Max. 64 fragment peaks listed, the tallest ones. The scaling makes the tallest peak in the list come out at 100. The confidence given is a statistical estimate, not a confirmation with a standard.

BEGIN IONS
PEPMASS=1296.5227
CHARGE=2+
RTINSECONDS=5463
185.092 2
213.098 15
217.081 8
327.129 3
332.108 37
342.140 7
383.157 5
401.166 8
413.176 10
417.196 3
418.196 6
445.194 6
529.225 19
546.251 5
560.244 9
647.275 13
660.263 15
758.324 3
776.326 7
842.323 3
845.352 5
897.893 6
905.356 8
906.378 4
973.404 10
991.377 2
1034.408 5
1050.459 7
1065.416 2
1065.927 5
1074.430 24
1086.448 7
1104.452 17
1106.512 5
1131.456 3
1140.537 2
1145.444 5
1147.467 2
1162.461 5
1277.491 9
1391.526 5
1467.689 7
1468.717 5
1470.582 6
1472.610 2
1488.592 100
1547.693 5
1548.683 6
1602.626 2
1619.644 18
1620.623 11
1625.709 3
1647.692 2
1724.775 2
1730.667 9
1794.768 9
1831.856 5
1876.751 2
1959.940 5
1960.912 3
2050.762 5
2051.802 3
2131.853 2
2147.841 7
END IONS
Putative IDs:
1) SEDLPSSEQMPNDQEEESFAEGH - 99%
Modifications: none; Elemental formula: C105H154N28O47S; Cleavages seen: 19 of 22; Observed mass: 2591.031 Da; Order not fixed by the main ion series: S1-E2, G22-H23
Fragment matches: 185.092 int(PS), 213.098 y2, 217.081 b2, 327.129 int(PND), 332.108 b3, 342.140 y3, 401.166 int(PSSE), 413.176 y4, 417.196 a4, 445.194 b4, 529.225 int(PSSEQ), 560.244 y5, 647.275 y6, 660.263 int(PSSEQM), 758.324 y7-H2O, 776.326 y7, 845.352 b8, 905.356 y8, 973.404 b9, 1034.408 y9, 1065.416 y19-H2O^2+, 1065.927 y19-NH3^2+, 1074.430 y19^2+, 1086.448 b10-H2O, 1104.452 b10, 1145.444 y10-NH3, 1162.461 y10, 1277.491 y11, 1391.526 y12, 1470.582 y13-H2O, 1488.592 y13, 1602.626 y14-NH3, 1619.644 y14, 1730.667 y15-NH3, 1876.751 y16, 2050.762 y18, 2147.841 y19

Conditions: The sample originates from Homo sapiens. Fragmented using HCD.